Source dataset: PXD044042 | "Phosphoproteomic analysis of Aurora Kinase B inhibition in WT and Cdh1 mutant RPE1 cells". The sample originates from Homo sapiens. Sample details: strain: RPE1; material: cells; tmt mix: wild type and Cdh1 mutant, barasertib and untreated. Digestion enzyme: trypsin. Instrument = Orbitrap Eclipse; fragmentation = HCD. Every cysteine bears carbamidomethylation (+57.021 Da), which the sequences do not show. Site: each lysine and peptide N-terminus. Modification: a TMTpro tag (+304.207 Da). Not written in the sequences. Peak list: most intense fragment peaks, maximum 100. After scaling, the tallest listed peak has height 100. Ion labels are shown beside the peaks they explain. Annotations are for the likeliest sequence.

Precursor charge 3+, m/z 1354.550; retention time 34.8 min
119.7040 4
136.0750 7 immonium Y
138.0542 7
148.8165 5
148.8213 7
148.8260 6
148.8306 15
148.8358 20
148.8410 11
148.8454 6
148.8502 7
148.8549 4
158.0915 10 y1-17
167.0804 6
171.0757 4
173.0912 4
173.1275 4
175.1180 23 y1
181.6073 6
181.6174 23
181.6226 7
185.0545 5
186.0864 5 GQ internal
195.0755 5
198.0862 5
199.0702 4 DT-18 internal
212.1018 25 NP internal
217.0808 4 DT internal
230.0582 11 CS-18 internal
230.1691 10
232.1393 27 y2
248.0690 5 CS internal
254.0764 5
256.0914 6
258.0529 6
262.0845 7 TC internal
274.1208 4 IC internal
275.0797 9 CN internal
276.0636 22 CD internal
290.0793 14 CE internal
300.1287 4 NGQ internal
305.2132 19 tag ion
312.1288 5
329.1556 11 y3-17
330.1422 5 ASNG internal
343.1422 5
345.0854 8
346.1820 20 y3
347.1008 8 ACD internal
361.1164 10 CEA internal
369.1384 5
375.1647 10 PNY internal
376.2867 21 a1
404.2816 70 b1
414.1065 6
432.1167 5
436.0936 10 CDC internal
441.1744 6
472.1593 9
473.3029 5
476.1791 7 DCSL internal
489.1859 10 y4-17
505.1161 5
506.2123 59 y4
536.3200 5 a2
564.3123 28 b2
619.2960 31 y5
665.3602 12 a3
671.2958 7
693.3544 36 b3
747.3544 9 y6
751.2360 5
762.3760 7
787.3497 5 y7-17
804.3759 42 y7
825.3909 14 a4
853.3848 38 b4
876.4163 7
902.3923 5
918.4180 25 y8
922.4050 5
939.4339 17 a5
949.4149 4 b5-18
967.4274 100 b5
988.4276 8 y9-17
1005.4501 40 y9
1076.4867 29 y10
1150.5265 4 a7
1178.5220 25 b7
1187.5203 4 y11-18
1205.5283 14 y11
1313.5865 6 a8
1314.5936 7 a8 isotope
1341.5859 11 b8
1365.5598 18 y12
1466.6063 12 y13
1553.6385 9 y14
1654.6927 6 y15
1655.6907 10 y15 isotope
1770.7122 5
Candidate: VCECNPNYTGSACDCSLDTSTCEASNGQICNGR (high, 99%)
PTMs: only the fixed ones
Molecular formula: C150[13C]7H250N48[15N]2O64S6
Calculated mass: 4060.6345 Da
Explained intensity: 78%
Backbone bonds with an ion: 22 of 32
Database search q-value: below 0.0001